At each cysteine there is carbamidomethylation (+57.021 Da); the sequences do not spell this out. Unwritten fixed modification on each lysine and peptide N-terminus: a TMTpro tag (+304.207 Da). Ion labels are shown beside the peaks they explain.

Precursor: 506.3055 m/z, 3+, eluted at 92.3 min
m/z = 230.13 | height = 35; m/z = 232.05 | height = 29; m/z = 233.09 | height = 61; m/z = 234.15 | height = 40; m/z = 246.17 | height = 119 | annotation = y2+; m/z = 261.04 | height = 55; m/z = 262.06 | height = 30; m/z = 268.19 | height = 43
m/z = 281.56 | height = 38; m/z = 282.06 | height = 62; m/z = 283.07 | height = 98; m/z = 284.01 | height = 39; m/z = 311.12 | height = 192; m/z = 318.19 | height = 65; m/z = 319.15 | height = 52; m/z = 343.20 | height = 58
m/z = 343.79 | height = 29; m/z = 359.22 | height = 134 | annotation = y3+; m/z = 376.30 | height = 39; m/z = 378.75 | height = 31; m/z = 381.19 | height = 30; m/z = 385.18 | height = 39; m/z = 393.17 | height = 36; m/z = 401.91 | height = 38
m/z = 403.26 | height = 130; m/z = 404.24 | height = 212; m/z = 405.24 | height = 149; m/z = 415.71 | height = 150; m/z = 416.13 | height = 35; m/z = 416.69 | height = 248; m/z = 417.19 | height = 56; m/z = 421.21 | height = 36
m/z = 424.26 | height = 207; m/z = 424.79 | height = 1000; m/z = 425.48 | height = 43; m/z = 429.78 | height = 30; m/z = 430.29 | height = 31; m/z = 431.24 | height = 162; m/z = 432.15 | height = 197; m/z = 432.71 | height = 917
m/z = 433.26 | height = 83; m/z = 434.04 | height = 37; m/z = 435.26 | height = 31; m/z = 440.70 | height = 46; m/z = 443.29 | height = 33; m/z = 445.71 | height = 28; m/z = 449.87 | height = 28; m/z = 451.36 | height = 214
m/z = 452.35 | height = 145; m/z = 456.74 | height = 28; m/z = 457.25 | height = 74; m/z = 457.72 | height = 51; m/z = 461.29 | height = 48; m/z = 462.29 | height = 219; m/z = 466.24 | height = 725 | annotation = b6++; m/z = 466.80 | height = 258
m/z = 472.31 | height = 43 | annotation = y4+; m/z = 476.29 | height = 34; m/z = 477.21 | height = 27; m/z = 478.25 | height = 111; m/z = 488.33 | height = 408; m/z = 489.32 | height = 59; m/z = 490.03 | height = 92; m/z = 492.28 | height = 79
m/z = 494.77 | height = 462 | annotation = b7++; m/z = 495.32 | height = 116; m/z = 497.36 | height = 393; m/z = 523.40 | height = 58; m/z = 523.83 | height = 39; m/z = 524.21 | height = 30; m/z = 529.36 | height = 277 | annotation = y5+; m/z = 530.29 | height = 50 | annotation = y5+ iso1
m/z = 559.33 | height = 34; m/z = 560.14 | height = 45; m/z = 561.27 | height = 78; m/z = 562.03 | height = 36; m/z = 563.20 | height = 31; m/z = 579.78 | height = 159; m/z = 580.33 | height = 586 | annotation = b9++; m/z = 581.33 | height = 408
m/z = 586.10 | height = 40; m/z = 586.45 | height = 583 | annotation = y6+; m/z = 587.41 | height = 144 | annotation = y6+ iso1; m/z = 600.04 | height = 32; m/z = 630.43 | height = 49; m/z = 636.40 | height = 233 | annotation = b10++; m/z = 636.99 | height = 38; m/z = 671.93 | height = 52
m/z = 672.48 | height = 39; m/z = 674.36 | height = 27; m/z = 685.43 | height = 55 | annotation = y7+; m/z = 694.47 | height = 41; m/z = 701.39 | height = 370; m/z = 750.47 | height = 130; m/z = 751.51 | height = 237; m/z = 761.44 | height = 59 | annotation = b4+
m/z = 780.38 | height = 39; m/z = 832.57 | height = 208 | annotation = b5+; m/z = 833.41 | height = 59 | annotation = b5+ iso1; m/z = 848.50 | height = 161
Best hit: LDLDAVGGILAR
Assignment confidence: 90%
Alternative assignments: none close
Modifications: only the fixed ones
Chemical formula: C61[13C]7H118N16[15N]2O20
Calculated mass: 1515.8945 Da
Precursor mass error: +0.1 ppm
Share of listed intensity explained: 28%
Order taken from the database: L1-D4, A11-R12

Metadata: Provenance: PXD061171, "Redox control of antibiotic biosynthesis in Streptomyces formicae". Derived from Streptomyces formicae. Conditions of this sample: material: whole-cell biomass; medium: SFM agar; time: 5 days growth. Digestion protease: trypsin. Setup: Orbitrap Eclipse, CID. Fragment m/z values are accurate only to about 0.5.